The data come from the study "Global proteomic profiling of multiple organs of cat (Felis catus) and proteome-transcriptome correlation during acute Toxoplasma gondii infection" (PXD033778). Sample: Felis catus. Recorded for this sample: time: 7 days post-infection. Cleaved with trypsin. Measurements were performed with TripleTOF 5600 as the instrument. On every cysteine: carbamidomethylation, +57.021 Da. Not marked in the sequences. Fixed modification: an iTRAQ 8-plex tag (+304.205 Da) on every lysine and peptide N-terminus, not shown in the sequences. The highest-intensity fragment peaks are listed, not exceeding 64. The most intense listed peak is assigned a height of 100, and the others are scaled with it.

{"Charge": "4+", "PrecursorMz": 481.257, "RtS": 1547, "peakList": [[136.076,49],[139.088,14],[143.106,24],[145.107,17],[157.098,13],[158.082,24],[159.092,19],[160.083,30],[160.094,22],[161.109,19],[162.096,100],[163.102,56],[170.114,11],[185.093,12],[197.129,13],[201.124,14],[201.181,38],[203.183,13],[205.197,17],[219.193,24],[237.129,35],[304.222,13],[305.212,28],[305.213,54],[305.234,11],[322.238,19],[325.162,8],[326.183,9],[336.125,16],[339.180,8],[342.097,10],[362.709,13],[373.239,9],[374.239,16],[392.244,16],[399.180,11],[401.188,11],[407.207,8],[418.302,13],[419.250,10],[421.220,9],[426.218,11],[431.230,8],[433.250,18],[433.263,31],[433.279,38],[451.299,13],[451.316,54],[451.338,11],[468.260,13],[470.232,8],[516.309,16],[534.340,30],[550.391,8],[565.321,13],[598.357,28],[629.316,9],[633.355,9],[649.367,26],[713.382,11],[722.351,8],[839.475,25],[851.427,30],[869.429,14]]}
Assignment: QTYGDIQVDM[Oxidation]K
ID confidence: moderate
Measured neutral mass: 1920.999 Da
Ions assigned: [(136.08, "imm(Y)"), (305.21, "cleaved tag"), (433.28, "b1"), (451.32, "y1"), (516.31, "b2-H2O"), (598.36, "y2"), (713.38, "y3"), (851.43, "b5-H2O"), (869.43, "b5")]